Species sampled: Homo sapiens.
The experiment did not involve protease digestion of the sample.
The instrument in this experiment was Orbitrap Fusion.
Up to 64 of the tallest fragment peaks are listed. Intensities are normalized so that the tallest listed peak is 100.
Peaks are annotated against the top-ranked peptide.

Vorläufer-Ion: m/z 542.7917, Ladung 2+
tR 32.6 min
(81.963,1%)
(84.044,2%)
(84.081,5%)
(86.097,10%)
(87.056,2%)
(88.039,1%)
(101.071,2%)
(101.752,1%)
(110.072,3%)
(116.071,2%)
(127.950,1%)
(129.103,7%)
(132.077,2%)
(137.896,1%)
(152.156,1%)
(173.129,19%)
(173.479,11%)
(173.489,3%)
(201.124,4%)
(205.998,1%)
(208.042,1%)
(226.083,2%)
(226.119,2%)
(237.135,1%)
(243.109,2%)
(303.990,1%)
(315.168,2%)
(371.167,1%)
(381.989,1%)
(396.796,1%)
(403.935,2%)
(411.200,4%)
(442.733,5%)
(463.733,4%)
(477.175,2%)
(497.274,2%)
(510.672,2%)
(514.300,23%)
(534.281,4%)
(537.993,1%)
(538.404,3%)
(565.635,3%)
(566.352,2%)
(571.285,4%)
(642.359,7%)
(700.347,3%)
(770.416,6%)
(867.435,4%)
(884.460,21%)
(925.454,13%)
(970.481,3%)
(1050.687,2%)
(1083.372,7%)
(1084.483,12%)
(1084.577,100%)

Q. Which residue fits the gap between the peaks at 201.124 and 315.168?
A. The interval measures 114.044 and matches asparagine (N), residue mass 114.043.

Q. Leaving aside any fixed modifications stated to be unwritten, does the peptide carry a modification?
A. None.

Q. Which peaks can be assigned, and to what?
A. y4 = 514.300; y5 +Q = 642.359; y6 +Q = 770.416; y7 +N = 884.460; y7++ = 442.733; b2 +SL = 201.124; b3 +N = 315.168; b5 +QQ = 571.285; y4-NH3 = 497.274; y7-NH3 = 867.435; a2 = 173.129; prec-NH3++ = 534.281; prec = 1084.577; NQQ internal = 371.167; Imm-E-H2O = 84.044; Imm-L/I = 86.097; Imm-N = 87.056; Imm-Q = 101.071

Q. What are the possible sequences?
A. SLNQQPREI (99%)

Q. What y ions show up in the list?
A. y4, y5, y6 and y7.

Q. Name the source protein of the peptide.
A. E3 ubiquitin-protein ligase RNF216 (RNF216, Q9NWF9), residues 180 to 188.

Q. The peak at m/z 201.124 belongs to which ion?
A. At m/z 201.124 the ion is b2, which denotes the first 2 residues (SL), charge 1+.